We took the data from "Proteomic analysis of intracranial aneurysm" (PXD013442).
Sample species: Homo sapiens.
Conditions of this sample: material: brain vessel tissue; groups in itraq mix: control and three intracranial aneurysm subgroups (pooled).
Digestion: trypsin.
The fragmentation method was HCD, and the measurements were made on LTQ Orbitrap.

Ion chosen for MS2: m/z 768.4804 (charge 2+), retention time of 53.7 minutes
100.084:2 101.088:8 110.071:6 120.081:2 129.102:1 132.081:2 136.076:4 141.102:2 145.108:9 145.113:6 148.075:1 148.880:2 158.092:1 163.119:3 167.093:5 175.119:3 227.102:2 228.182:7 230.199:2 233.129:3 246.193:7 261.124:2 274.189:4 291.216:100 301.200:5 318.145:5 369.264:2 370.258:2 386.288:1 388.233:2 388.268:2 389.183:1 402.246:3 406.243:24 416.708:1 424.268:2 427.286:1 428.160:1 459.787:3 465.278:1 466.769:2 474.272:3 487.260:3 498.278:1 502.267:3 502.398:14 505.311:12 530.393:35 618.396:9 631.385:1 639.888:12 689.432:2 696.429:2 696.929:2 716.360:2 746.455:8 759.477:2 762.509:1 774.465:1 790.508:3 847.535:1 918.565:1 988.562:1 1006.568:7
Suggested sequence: (itraq4)-LK(itraq4)PYGALVDK(itraq4) - 99%
Formula: C64[13C]9H122N15[15N]3O17 | Calculated monoisotopic mass: 1534.9448 Da | Explained intensity: 72% | Cleavages seen: 8 of 9 | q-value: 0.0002 | Taxon: Homo sapiens | Measured neutral mass: 1534.946 Da
Peak annotations:
136.076,Imm-Y
230.199,a1+
233.129,int(PY-CO)
261.124,int(PY)
274.189,y1-NH3+
291.216,y1+
318.145,int(PYG)
370.258,int(K(itraq4)P)
388.233,y2-H2O+
389.183,int(PYGA)
406.243,y2+
424.268,b5++
459.787,b6++
502.267,int(PYGAL)
502.398,a2+
505.311,y3+
530.393,b2+
618.396,y4+
639.888,y9++
689.432,y5+
746.455,y6+
759.477,precursor-H2O++
762.509,a4+
790.508,b4+
847.535,b5+
918.565,b6+
988.562,y8-H2O+
1006.568,y8+